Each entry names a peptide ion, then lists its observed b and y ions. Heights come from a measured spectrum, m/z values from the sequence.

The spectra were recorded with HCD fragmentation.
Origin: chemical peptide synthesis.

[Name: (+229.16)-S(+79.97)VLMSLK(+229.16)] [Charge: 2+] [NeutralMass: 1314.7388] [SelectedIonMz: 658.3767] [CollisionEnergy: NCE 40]
376.276; 999 y1
576.392; 809 y3
707.432; 629 y4
820.516; 460 y5
397.169; 440 b1
489.360; 430 y2
919.585; 240 y6
740.362; 80 b4
496.237; 40 b2
END

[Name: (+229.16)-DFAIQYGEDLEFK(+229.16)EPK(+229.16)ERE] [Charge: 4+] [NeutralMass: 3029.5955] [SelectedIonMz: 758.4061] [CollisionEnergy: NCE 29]
588.342; 999 y10^3
563.303; 829 b3
676.387; 709 b4
804.445; 569 b5
1032.554; 559 y13^2
444.261; 460 y5^2
1114.086; 410 y14^2
743.060; 340 y14^3
626.684; 220 y11^3
882.009; 210 y10^2
507.633; 200 y8^3
939.522; 190 y11^2
825.467; 180 y9^2
760.945; 160 y8^2
688.705; 150 y13^3
1072.551; 150 b14^2
785.746; 140 y15^3
1268.600; 140 b9
345.197; 120 b1
492.266; 120 b2
1004.044; 110 y12^2
304.162; 100 y2
909.821; 80 b17^3
1178.115; 80 y15^2
967.509; 70 b6
1024.530; 70 b7
887.515; 60 y5
669.698; 50 y12^3
896.142; 50 y18^3
823.441; 40 y16^3
847.120; 40 y17^3
1153.573; 40 b8
148.060; 30 y1
433.204; 30 y3
508.782; 30 y6^2
687.411; 30 y7^2
866.807; 30 b16^3
1008.030; 30 b13^2
550.647; 20 y9^3
END

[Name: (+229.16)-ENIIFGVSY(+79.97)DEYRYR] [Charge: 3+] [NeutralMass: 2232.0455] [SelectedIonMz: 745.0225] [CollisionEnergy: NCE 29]
393.698; 999 y5^2
586.340; 839 b3
699.424; 709 b4
329.177; 480 y4^2
903.514; 440 b6
767.822; 410 y11^2
175.119; 380 y1
694.288; 360 y10^2
451.212; 300 y6^2
338.182; 280 y2
616.243; 280 y8^2
473.256; 240 b2
846.492; 240 b5
247.645; 180 y3^2
948.443; 170 b13^2
359.213; 140 b1
1231.478; 130 y8
665.777; 110 y9^2
1002.582; 110 b7
1029.974; 110 b14^2
572.727; 90 y7^2
824.364; 70 y12^2
1144.446; 60 y7
1447.671; 60 b10
786.389; 50 y5
937.927; 50 y14^2
1387.568; 50 y10
494.283; 40 y3
657.347; 40 y4
END

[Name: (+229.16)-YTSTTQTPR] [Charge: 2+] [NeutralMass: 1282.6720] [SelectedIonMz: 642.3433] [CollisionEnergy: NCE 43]
175.119; 999 y1
272.172; 766 y2
393.234; 766 b1
682.361; 633 b4
911.467; 583 b6
891.453; 516 y8
783.409; 500 b5
494.281; 483 b2
581.313; 450 b3
790.405; 300 y7
373.219; 133 y3
END